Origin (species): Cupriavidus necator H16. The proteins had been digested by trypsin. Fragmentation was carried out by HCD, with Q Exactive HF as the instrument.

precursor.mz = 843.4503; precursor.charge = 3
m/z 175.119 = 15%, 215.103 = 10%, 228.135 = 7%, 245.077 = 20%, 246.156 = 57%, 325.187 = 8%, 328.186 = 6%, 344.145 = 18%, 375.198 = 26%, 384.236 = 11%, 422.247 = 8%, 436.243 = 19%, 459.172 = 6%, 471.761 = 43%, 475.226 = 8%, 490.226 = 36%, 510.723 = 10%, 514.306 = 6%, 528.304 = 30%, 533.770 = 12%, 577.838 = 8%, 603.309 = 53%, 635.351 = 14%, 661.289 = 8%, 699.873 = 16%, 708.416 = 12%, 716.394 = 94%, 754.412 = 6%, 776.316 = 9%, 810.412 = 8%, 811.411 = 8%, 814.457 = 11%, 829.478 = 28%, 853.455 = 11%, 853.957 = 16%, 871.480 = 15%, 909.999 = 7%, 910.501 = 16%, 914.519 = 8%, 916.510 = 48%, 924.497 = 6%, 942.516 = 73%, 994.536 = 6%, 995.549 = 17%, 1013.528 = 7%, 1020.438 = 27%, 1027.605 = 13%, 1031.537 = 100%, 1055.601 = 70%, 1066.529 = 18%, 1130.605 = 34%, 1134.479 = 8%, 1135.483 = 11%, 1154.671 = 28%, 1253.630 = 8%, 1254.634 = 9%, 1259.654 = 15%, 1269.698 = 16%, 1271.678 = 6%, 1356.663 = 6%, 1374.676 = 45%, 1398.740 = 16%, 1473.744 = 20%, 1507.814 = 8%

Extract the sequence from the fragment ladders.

In neutral form, the 3+ precursor at m/z 843.4503 has a mass of 2527.329 Da.

y series, C-terminal residue first, counted from water plus a proton (19.018):
y1 175.119: +156.101 = R
y2 246.156: +71.037 = A
y3 375.198: +129.042 = E
y4 490.226: +115.028 = D
y5 603.309: +113.083 = L/I
y6 716.394: +113.085 = L/I
y7 829.478: +113.084 = L/I
y8 916.510: +87.032 = S
y9 1031.537: +115.027 = D
y10 1130.605: +99.068 = V
y11 1259.654: +129.049 = E
y12 1374.676: +115.022 = D
y13 1473.744: +99.068 = V
Beyond the last y ion, up to the whole peptide (MH+): 1054.59 = a stretch of undetermined residues

Reading from the N-terminal end, the b series starts at a proton (1.007):
b2 228.135: +227.128 = perhaps A + R, or L/I + N, or Q + V (order unknown)
b3 384.236: +156.101 = R
b 708.416: +324.180 = a stretch of undetermined residues
b 871.480: +163.064 = Y
b 942.516: +71.036 = A
b 1055.601: +113.085 = L/I
b 1154.671: +99.070 = V
b 1269.698: +115.027 = D
b 1398.740: +129.042 = E

From these steps alone: [227.128]R[324.180]YALVDEVDSLLLDEAR. Each L may be isoleucine.

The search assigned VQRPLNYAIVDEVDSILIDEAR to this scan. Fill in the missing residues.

The gap of 227.128 is VQ, calculated 227.127.
The gap of 324.180 is PLN, calculated 324.180.
Total: 2527.328 Da calculated, 2527.329 Da from the precursor.

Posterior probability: 99%
Fragment ions: 175.119 -> y1, 215.103 -> int. VD, 228.135 -> b2, 245.077 -> int. DE, 246.156 -> y2, 325.187 -> int. PLN, 328.186 -> int. IVD, 344.145 -> int. VDE, 375.198 -> y3, 384.236 -> b3, 436.243 -> b7++, 459.172 -> int. DEVD, 471.761 -> b8++, 490.226 -> y4, 528.304 -> b9++, 577.838 -> b10++, 603.309 -> y5, 635.351 -> b11++, 699.873 -> b12++, 708.416 -> b6, 716.394 -> y6, 829.478 -> y7, 871.480 -> b7, 914.519 -> a8, 916.510 -> y8, 924.497 -> b8-H2O, 942.516 -> b8, 1013.528 -> y9-H2O, 1027.605 -> a9, 1031.537 -> y9, 1055.601 -> b9, 1130.605 -> y10, 1154.671 -> b10, 1259.654 -> y11, 1269.698 -> b11, 1356.663 -> y12-H2O, 1374.676 -> y12, 1398.740 -> b12, 1473.744 -> y13